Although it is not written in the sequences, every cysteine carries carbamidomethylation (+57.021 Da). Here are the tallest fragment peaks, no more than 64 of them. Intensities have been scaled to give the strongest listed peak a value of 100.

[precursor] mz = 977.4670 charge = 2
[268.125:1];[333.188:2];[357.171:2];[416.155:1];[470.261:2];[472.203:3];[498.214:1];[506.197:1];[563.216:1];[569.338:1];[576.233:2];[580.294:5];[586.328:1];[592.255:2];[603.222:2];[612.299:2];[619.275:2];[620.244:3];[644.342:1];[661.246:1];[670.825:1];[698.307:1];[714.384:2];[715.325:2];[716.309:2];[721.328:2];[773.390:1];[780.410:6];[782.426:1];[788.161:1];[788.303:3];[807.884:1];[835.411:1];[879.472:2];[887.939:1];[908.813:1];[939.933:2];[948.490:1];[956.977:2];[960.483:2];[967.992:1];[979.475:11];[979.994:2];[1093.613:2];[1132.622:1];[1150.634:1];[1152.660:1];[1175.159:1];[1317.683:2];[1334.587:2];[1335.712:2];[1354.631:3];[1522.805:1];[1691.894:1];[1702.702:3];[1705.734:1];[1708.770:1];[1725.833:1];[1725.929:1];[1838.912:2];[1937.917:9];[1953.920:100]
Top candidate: N[Deamidated]LNEKDYELLCLDGTR
Assignment confidence: about even, 50%
Next best: NLN[Deamidated]EKDYELLCLDGTR [less likely, 25%]; another sequence or form [less likely, 25%]
Neutral mass: 1952.919 Da
Identified fragments under the best match:
333.188 → y3 +GTR
721.328 → y6 +CLD
1354.631 → y11
1838.912 → y15
472.203 → b4
715.325 → b6 +KD
1708.770 → y14-NH3
1953.920 → prec

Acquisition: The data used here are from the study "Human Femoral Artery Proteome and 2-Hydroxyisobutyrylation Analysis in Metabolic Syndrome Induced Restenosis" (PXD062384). The sample derives from Homo sapiens. Digestion was done with trypsin. Data were collected on timsTOF Pro. The peak lists were processed by MaxQuant, which moves fragments of known charge to their 1+ m/z.